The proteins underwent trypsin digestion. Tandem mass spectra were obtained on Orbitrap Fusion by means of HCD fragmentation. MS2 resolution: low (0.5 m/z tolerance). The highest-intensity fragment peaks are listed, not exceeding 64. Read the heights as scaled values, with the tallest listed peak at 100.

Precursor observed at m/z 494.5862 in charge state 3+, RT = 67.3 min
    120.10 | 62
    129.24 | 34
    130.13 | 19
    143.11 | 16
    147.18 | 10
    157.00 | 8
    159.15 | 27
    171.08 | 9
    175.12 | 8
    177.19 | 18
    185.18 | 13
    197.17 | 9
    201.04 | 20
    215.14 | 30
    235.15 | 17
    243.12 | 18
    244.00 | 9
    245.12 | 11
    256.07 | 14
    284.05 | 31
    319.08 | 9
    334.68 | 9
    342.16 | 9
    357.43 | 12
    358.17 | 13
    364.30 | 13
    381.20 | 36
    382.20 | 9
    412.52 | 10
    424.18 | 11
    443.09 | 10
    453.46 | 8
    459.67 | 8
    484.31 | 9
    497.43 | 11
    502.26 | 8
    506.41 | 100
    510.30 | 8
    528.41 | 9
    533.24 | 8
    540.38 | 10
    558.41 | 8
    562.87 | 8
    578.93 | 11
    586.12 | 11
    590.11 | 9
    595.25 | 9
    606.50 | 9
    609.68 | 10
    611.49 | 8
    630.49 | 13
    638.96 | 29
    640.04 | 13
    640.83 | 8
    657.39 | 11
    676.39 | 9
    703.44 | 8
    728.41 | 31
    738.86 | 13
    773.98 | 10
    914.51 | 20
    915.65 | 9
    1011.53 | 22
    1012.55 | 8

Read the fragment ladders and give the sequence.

Precursor m/z 494.5862 at 3+ works out to 1480.737 Da neutral mass.

y series, reading in from the C-terminus, initial value water plus a proton (19.018):
y1 147.18: +128.16 = K/Q
y2 284.05: +136.87 = H
y3 381.20: +97.15 = P
y4 528.41: +147.21 = F
y5 657.39: +128.98 = E
y6 728.41: +71.02 = A
y7 914.51: +186.10 = W
y8 1011.53: +97.02 = P
From the final y ion to the whole peptide (MH+): 470.21 = a stretch of undetermined residues

Reading from the N-terminal end, the b series starts at a proton (1.007):
b2 243.12: +242.11 = tentatively E + L/I, or K/Q + N, order unknown
b3 358.17: +115.05 = D

Across the two ladders, b 358.17 to the complement of y 1011.53: 113.05 = L/I

From these steps alone: (242.11 Da)DLPWAEFPH(K/Q). Read L as L or I.

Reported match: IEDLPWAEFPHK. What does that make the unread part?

242.11 Da is IE, whose residues add up to 242.127.
The whole peptide comes to 1480.735 Da, against 1480.737 measured.

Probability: 0.99
Ions assigned: [(147.18, "y1"), (284.05, "y2"), (381.20, "y3"), (528.41, "y4"), (657.39, "y5"), (728.41, "y6"), (914.51, "y7"), (1011.53, "y8"), (506.41, "y8++"), (562.87, "y9++"), (243.12, "b2"), (358.17, "b3"), (129.24, "y1-H2O"), (510.30, "y4-H2O"), (215.14, "a2"), (120.10, "imm F"), (159.15, "imm W"), (382.20, "y3 M+1"), (915.65, "y7 M+1"), (1012.55, "y8 M+1")]